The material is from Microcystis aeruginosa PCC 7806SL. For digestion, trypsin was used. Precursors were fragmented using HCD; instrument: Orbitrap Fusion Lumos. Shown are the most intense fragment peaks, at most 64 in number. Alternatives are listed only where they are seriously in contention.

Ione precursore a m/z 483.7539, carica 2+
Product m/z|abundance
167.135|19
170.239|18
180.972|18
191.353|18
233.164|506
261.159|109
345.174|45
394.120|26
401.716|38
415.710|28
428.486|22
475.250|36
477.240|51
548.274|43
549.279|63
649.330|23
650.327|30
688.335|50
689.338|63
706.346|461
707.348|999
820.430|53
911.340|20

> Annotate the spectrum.
y_4 = 477.240, y_5 +A = 548.274, y_6 +T = 649.330, y_7 +G = 706.346, b_2 +FI = 261.159, a_2 = 233.164

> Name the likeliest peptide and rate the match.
{"FIGTASQSR": "99%"}

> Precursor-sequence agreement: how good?
The expected m/z is 483.7538, making the error +0.2 ppm.